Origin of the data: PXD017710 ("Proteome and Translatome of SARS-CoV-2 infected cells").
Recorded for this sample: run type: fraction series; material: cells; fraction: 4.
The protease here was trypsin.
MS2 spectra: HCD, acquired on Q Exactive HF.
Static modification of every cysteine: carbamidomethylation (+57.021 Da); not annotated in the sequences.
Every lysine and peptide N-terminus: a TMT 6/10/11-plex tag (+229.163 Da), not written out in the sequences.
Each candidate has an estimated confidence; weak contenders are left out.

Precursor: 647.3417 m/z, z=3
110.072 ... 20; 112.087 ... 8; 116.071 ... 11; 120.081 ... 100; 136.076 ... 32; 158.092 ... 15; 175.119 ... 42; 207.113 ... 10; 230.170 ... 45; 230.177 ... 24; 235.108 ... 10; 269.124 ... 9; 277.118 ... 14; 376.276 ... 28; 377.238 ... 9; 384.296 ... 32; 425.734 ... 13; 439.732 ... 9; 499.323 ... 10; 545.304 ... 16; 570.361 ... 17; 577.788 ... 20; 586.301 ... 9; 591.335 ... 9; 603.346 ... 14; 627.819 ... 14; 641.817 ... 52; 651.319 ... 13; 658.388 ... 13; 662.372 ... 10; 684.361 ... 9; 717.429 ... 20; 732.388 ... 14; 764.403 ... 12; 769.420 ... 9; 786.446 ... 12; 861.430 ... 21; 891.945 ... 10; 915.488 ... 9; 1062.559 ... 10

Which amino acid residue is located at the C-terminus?
The residue is arginine (R).

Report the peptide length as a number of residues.
Length: 13 residues.

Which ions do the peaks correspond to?
R-NH3 immonium at 112.087, F immonium at 120.081, y(1)-NH3 at 158.092, y(1) at 175.119, tag ion at 230.170, internal EF at 277.118, b(1) at 377.238, b(5)^2 at 439.732, y(4) at 545.304, b(7)^2 at 577.788, b(3)-NH3 at 603.346, b(8)^2 at 641.817, y(5) at 658.388, b(4)-NH3 at 732.388, y(6)-NH3 at 769.420, y(6) at 786.446, b(5)-NH3 at 861.430, y(7) at 915.488, y(8) at 1062.559

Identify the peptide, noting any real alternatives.
FSREEFEQILQER - 0.99

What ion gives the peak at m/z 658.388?
Peak at m/z 658.388, assigned y(5): the last 5 residues (ILQER), charge 1+.

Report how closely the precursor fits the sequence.
The calculated value is m/z 647.3407, and the resulting error is +1.6 ppm.